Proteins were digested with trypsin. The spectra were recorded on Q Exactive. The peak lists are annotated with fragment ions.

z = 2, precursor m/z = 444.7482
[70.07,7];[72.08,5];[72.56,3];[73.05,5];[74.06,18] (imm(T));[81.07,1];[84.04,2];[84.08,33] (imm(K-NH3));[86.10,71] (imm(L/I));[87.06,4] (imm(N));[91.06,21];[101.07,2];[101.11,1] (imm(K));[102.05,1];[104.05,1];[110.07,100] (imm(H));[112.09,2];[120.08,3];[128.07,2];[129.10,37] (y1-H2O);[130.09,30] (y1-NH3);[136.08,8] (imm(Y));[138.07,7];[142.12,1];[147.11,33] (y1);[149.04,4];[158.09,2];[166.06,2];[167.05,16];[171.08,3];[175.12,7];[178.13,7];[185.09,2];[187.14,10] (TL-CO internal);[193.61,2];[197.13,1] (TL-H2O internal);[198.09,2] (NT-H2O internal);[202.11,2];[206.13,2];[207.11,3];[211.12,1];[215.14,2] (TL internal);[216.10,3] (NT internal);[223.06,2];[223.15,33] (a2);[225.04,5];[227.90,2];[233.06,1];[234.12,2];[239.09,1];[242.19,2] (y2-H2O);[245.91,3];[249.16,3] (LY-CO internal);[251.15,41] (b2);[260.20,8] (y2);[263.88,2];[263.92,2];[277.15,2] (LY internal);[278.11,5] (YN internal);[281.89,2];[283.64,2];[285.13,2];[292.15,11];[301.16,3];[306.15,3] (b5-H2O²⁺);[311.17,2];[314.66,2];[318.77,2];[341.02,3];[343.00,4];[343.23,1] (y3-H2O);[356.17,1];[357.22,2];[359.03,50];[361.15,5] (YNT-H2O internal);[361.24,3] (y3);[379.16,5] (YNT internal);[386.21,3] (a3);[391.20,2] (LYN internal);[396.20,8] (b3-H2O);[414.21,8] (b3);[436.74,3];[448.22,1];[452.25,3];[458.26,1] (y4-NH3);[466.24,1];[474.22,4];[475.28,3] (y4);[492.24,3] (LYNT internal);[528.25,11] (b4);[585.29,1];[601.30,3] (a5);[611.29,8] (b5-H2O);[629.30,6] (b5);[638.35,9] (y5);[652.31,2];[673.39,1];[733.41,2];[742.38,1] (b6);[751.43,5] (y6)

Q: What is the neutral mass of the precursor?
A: By the relation M = (m/z − 1.00728) × 2, M is 887.482 Da.

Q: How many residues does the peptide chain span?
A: 7 residues long.

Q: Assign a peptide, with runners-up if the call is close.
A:
1. HLYNTLK (prob. 99%)

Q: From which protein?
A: Pyruvate:ferredoxin oxidoreductase delta subunit (PorD) (porD, A0A0K2G8I3), residues 82 to 88.

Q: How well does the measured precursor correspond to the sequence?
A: m/z (calc) = 444.7505; error = -5.2 ppm.

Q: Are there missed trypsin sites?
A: None present.

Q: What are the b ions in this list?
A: b2, b3, b4, b5 and b6.